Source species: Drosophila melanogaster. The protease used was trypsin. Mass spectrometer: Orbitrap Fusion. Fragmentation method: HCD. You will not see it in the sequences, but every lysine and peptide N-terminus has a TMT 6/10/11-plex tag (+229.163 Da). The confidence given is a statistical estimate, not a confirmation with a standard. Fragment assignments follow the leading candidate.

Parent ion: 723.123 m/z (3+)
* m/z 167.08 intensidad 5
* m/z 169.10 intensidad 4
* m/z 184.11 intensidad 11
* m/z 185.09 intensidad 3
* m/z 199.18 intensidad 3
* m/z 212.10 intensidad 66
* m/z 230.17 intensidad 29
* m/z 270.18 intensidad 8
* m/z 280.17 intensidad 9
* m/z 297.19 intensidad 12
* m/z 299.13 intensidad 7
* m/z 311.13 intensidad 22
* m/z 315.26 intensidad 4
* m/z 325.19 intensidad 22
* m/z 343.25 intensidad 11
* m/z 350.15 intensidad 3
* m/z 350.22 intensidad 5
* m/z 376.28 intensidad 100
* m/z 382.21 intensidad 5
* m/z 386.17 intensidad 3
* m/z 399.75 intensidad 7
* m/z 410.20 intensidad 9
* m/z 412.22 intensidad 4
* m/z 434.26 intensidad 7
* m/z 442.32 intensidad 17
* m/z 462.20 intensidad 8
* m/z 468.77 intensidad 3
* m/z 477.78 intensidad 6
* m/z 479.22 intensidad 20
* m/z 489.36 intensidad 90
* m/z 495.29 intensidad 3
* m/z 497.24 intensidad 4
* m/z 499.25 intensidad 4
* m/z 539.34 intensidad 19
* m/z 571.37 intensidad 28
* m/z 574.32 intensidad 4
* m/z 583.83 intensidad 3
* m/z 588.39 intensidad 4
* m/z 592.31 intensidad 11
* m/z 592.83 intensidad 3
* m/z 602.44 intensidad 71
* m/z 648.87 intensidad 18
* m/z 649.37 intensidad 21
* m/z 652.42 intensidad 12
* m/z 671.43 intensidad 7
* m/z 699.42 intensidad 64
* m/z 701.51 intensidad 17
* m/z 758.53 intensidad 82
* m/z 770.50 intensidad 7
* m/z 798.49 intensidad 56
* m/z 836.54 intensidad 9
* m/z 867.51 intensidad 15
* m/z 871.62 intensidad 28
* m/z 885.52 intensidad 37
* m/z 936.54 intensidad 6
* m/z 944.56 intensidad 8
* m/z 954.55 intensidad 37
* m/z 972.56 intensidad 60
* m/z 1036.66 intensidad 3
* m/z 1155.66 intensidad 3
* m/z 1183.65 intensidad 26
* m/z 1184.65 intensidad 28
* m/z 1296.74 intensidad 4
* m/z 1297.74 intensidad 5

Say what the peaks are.
376.28 y1
489.36 y2
602.44 y3
701.51 y4
758.53 y5
871.62 y6
343.25 b1
442.32 b2
571.37 b3
699.42 b4
798.49 b5
885.52 b6
972.56 b7
1183.65 b9
1296.74 b10
867.51 b6-H2O
954.55 b7-H2O
315.26 a1
671.43 a4
770.50 a5
944.56 a7
1155.66 a9
167.08 SP-H2O internal
184.11 PN-CO internal
185.09 SP internal
212.10 PN internal
270.18 LGV internal
299.13 SPN internal
325.19 PNI internal
386.17 SSPN internal
412.22 SPNI internal
495.29 PNILG internal
230.17 intact tag
1184.65 b9 13C
1297.74 b10 13C

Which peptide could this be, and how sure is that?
{"LVEQVSSPNILGVLLK": 0.99}

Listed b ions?
b1, b2, b3, b4, b5, b6, b7, b9 and b10.

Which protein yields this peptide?
Nucleolar complex protein 2 (Noc2, Q9VIF0), residues 277 to 292.

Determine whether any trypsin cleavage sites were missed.
None were missed.